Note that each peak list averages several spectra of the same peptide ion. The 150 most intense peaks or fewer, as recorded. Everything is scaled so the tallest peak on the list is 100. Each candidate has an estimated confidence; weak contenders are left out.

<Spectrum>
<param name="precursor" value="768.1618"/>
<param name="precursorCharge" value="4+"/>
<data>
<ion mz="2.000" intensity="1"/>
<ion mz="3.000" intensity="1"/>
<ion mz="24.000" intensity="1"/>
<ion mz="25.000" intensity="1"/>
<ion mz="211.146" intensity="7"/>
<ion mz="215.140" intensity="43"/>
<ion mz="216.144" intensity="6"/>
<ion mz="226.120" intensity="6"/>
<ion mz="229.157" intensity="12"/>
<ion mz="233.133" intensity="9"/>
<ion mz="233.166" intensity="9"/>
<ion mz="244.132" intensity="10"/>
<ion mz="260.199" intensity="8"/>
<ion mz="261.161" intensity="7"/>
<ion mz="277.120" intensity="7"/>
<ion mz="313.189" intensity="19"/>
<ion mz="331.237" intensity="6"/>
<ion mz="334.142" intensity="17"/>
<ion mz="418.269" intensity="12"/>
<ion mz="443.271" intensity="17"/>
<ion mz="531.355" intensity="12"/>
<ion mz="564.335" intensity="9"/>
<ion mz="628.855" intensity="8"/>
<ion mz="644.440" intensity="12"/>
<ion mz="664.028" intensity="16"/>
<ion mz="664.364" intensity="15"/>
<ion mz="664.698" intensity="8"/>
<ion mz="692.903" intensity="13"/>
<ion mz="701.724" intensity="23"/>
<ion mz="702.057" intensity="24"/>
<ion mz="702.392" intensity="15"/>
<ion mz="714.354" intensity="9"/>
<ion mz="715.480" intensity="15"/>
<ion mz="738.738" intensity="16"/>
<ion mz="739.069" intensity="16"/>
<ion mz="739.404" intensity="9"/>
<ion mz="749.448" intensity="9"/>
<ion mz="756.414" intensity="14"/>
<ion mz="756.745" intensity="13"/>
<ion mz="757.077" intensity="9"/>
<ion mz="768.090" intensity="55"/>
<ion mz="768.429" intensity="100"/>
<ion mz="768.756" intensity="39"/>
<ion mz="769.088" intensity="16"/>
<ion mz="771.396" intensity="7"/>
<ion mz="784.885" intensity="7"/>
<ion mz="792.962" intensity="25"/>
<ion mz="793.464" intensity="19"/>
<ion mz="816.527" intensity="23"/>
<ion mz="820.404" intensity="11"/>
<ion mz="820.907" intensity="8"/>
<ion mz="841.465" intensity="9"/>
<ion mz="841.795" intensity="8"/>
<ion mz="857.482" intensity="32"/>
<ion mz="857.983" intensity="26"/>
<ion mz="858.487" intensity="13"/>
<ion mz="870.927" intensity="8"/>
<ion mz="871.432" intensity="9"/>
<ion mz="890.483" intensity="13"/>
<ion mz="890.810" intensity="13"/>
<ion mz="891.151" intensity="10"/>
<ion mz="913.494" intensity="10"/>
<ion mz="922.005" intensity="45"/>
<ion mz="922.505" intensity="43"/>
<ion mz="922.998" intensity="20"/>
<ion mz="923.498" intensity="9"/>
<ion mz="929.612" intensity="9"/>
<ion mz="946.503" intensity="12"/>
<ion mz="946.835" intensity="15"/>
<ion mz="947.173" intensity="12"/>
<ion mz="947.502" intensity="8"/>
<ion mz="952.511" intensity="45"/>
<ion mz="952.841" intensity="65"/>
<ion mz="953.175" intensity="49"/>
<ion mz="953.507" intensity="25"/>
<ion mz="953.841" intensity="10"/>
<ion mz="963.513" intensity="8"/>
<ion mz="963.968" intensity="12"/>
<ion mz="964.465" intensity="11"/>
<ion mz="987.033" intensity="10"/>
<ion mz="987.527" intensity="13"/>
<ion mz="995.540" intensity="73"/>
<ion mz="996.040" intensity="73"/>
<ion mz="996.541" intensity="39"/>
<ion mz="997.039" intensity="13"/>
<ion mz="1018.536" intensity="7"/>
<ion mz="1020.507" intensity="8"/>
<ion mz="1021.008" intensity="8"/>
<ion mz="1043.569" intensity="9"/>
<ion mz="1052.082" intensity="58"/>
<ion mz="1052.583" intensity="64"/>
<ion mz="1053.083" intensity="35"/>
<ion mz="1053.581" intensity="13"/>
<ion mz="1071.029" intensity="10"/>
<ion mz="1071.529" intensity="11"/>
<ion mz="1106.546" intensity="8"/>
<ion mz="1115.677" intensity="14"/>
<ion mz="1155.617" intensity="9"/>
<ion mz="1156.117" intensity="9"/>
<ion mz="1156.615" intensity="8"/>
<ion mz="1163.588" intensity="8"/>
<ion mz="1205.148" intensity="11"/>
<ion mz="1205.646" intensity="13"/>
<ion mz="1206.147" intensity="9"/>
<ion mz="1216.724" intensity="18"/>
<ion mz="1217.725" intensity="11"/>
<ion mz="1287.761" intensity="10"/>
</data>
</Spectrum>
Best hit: TLGEFIVEKQHEFSHATGELTALLSAIK - 99%
Modifications: none | Molecular formula: C139H221N35O43 | Cleavages seen: 16 of 27 | Organism: Escherichia coli | Residues the ladder does not order: T1-L2, G3-E4, E8-H15, G18-E19, I27-K28
Explained peaks:
- y26^3+ iso1, 952.841
- y26^3+ iso2, 953.175
- y26^3+, 952.511
- b2, 215.140
- y26^3+ iso3, 953.507
- y8, 816.527
- y12, 1216.724
- int. GEF, 334.142
- y7, 715.480
- y11, 1115.677
- y22^2+ iso1, 1205.646
- y24^3+ iso1, 890.810
- y24^3+, 890.483
- y4, 418.269
- y6, 644.440
- y5, 531.355
- b19^2+ iso1, 1071.529
- y12 iso1, 1217.725
- y22^2+, 1205.148
- y13, 1287.761
- y24^3+ iso2, 891.151
- b19^2+, 1071.029
- y9, 929.612
- y21^2+, 1155.617
- y21^2+ iso1, 1156.117
- b19^3+, 714.354
- y22^2+ iso2, 1206.147
- y23^3+, 841.465
- y21^2+ iso2, 1156.615
- y23^3+ iso1, 841.795
- y2, 260.199
- b13-NH3^2+, 771.396
- y19-NH3^2+, 1018.536
- b2 iso1, 216.144
- y3, 331.237

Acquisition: Sample from Escherichia coli. The data were collected using HCD fragmentation.